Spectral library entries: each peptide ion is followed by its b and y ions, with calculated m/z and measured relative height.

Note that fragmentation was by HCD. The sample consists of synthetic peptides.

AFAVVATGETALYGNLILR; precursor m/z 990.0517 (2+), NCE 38
mz:1590.885, y:14, assignment:y15
mz:1491.817, y:33, assignment:y14
mz:1420.779, y:28, assignment:y13
mz:1319.732, y:34, assignment:y12
mz:1262.710, y:10, assignment:y11
mz:1133.668, y:24, assignment:y10
mz:1032.620, y:18, assignment:y9
mz:961.583, y:20, assignment:y8
mz:848.499, y:30, assignment:y7
mz:685.436, y:23, assignment:y6
mz:628.414, y:5, assignment:y5
mz:514.371, y:5, assignment:y4
mz:488.287, y:6, assignment:b5
mz:401.287, y:5, assignment:y3
mz:389.218, y:34, assignment:b4
mz:290.150, y:100, assignment:b3
mz:288.203, y:8, assignment:y2
mz:219.113, y:81, assignment:b2
mz:175.119, y:26, assignment:y1

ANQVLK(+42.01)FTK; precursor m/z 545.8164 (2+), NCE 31
mz:1019.588, y:2, assignment:y8
mz:905.545, y:29, assignment:y7
mz:777.487, y:62, assignment:y6
mz:696.404, y:1, assignment:b6
mz:678.419, y:100, assignment:y5
mz:565.334, y:42, assignment:y4
mz:526.298, y:2, assignment:b5
mz:510.298, y:2, assignment:y8^2
mz:453.276, y:2, assignment:y7^2
mz:413.214, y:8, assignment:b4
mz:395.229, y:31, assignment:y3
mz:339.713, y:5, assignment:y5^2
mz:314.146, y:29, assignment:b3
mz:248.160, y:13, assignment:y2
mz:186.087, y:26, assignment:b2
mz:147.113, y:10, assignment:y1

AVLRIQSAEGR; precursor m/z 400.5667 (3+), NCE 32
mz:760.395, y:8, assignment:y7
mz:647.311, y:4, assignment:y6
mz:564.828, y:14, assignment:y10^2
mz:519.252, y:10, assignment:y5
mz:515.294, y:100, assignment:y9^2
mz:458.752, y:8, assignment:y8^2
mz:440.298, y:2, assignment:b4
mz:432.220, y:4, assignment:y4
mz:361.183, y:4, assignment:y3
mz:232.140, y:14, assignment:y2
mz:175.119, y:6, assignment:y1
mz:171.113, y:7, assignment:b2